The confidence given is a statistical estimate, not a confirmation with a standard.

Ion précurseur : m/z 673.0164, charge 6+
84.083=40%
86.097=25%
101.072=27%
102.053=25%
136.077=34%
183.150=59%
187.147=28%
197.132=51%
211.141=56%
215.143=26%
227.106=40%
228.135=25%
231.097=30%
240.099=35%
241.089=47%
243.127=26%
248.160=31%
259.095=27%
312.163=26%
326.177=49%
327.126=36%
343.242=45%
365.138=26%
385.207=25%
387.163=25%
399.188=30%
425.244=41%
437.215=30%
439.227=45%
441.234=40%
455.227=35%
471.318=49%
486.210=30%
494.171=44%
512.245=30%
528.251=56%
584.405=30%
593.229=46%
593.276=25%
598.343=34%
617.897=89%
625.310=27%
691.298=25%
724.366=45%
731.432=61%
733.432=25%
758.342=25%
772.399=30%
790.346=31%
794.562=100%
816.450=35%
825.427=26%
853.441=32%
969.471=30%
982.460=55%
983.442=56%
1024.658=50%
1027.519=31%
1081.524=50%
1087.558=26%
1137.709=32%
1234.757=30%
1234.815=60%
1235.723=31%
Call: KYYPTAEEVYGPEVETIVQEEDTQPLTEPIIKPVK
Confidence in the match: 90%
PTMs: none
Backbone bonds with an ion: 9 of 34
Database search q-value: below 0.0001
Protein: 116 kDa U5 small nuclear ribonucleoprotein component (EFTUD2, Q15029)
Order not shown by the fragments: K1-Y3, P4-A6, Y10-Q24, T27-E28, P29-I30, I31-K35
Annotation: {"y5": 584.405, "y7": 794.562, "y9": 1024.658, "y10": 1137.709, "y11": 1234.757, "y11++": 617.897, "b3": 455.227, "b6": 724.366, "b8": 982.460, "b9": 1081.524, "b3-H2O": 437.215, "int. PTAE": 399.188, "int. PLTE": 441.234, "L/I immonium": 86.097, "Q immonium": 101.072, "Y immonium": 136.077}

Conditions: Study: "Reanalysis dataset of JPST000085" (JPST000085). Material from Homo sapiens was analysed. iPSC (585A1) protein digest analysed without prefractionation on a 2-m monolithic silica C18 capillary column, TripleTOF 5600; searched with ProteinPilot, X!Tandem and Comet against UniProt/Swiss-Prot human, 1% FDR. Experimental condition: strain: 585A1 induced pluripotent stem cell line; material: cells. Digest: trypsin. The spectra were recorded on TripleTOF 5600.